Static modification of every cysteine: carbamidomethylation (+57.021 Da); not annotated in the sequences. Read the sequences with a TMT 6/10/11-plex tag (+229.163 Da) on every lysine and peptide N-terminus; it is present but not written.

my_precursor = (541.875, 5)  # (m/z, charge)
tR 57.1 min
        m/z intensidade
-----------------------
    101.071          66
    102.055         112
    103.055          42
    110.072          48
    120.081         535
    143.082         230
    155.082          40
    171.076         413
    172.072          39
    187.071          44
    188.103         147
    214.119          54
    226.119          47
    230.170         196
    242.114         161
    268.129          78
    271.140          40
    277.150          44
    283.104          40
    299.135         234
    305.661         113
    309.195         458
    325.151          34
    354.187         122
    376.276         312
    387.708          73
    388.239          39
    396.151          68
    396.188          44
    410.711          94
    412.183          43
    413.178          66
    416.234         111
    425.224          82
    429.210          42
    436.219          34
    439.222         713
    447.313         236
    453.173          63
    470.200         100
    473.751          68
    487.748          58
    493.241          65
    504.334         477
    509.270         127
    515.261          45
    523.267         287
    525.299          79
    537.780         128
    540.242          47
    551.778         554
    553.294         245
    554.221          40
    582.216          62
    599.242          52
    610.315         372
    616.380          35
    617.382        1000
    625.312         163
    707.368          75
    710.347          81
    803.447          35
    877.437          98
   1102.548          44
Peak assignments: 101.071: imm. Q, 102.055: imm. E, 110.072: imm. H, 120.081: imm. F, 143.082: internal-P[Oxidation]G-CO, 155.082: internal-GP, 171.076: internal-P[Oxidation]G, 172.072: internal-NG, 187.071: internal-GE, 226.119: internal-GPA, 230.170: tag ion, 242.114: internal-P[Oxidation]GA, 268.129: internal-GPP[Oxidation], 277.150: b3 2+, 299.135: internal-P[Oxidation]GQ, 305.661: b4 2+, 309.195: y4 2+, 325.151: internal-GPP[Oxidation]G, 354.187: b5 2+, 376.276: y1, 388.239: a2, 396.188: internal-P[Oxidation]GPAG, 410.711: b6 2+, 412.183: internal-P[Oxidation]GAP[Oxidation]G, 413.178: internal-P[Oxidation]GQN, 416.234: b2, 436.219: internal-PP[Oxidation]GPA, 439.222: b7 2+, 447.313: y2, 470.200: internal-P[Oxidation]GQNG, 487.748: b8 2+, 493.241: internal-PP[Oxidation]GPAG, 504.334: y3, 523.267: b9 2+, 525.299: a3, 540.242: internal-P[Oxidation]GAP[Oxidation]GQ, 551.778: b10 2+, 553.294: b3, 599.242: internal-P[Oxidation]GQNGE, 610.315: b4, 617.382: y4, 625.312: b11 2+, 707.368: b5, 710.347: b13 2+, 803.447: y6, 877.437: b7, 1102.548: b10
Proposed sequence: GEHGPP[Oxidation]GPAGFP[Oxidation]GAP[Oxidation]GQNGEP[Oxidation]GAK (75%)
Neutral mass: 2704.339 Da

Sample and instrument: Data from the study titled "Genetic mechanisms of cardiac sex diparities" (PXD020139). The sample analysed here came from Mus musculus. The sample: material: heart; mixed conditions: sexes and strains or genotypes in one TMT set; fraction: 3. Cleaved with trypsin. The instrument was Q Exactive HF, and the fragmentation method was HCD.